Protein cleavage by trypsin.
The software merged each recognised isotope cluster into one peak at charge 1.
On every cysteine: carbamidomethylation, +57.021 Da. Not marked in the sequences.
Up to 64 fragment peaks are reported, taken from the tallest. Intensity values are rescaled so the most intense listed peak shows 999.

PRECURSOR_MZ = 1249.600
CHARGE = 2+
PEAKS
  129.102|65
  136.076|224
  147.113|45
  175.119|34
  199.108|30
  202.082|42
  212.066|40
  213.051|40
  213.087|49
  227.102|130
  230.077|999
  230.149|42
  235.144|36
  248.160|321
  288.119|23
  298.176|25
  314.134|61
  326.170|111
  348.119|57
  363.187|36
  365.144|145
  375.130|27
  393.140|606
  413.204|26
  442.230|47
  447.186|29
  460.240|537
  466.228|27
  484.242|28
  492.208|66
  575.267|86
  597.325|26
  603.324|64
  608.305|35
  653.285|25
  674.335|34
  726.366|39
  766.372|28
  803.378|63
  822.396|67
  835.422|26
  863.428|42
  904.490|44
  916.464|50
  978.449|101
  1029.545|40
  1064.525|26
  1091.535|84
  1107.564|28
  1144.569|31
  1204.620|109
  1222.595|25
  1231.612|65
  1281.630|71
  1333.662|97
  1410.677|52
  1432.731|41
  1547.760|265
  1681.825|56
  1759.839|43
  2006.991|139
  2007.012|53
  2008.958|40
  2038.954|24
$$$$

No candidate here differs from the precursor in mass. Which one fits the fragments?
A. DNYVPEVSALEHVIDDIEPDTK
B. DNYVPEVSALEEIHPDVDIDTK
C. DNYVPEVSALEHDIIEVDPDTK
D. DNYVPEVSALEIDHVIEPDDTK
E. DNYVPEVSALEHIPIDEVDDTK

It's C: DNYVPEVSALEHDIIEVDPDTK.

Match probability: 0.99
Annotation: 129.102 (y(1)-H2O), 136.076 (imm(Y)), 147.113 (y(1)), 199.108 (int. PE-CO), 202.082 (a(2)), 212.066 (b(2)-H2O), 213.051 (b(2)-NH3), 213.087 (int. DP), 227.102 (int. PE), 230.077 (b(2)), 230.149 (y(2)-H2O), 248.160 (y(2)), 314.134 (int. PDT), 326.170 (int. VPE), 363.187 (y(3)), 365.144 (a(3)), 375.130 (b(3)-H2O), 393.140 (b(3)), 413.204 (int. PEVS), 442.230 (y(4)-H2O), 460.240 (y(4)), 484.242 (int. PEVSA), 492.208 (b(4)), 575.267 (y(5)), 597.325 (int. PEVSAL), 674.335 (y(6)), 803.378 (y(7)), 916.464 (y(8)), 1029.545 (y(9)), 1144.569 (y(10)), 1281.630 (y(11)), 1410.677 (y(12)), 1681.825 (y(15)), 2006.991 (y(18)), 2038.954 (b(18))